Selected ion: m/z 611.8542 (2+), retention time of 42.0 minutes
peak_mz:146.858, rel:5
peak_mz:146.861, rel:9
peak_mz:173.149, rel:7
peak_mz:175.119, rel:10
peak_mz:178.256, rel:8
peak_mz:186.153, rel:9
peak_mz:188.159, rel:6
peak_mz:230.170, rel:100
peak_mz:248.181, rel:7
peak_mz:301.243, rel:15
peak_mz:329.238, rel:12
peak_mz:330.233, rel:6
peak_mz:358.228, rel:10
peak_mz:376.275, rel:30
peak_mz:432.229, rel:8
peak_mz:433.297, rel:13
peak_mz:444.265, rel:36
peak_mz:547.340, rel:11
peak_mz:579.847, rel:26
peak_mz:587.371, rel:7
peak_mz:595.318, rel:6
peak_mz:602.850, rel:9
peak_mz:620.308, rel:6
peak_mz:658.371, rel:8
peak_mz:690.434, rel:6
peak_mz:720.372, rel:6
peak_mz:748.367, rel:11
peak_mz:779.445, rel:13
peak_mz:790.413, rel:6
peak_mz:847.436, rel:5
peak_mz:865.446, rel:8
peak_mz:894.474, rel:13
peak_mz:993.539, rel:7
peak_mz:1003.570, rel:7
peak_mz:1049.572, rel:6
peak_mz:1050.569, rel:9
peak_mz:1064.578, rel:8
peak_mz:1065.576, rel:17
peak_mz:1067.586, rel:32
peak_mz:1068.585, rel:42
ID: [TMT6plex]-SDTSQVK[TMT6plex]
Confidence in the match: probable, 90%
Theoretical neutral mass: 1221.6971 Da; Share of listed intensity explained: 32%; Bond coverage: 5 of 6; Precursor neutral mass: 1221.694 Da; Order taken from the database: S1-D2
Peak identities: cleaved tag = 230.170, y1 = 376.275, b5 = 748.367, precursor-H2O(2+) = 602.850, b2 = 432.229, a5 = 720.372, b4 = 620.308, y4 = 690.434, b6 = 847.436

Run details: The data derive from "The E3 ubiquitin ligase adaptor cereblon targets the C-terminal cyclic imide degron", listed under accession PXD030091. Organisms in this study: Homo sapiens and Bos taurus. The study maps C-terminal cyclic imide post-translational modifications in proteins and tests whether the E3 ligase adaptor cereblon recognises them as degrons. Proteomes of tissues (red blood cells, bovine lens) and human cell lines were profiled by TMT-labelled quantitative proteomics to see how cereblon regulates these modifications globally. The sample: strain: MM.1S; material: cells. Enzyme: trypsin. Note that the data were acquired on Orbitrap Fusion Lumos with HCD fragmentation.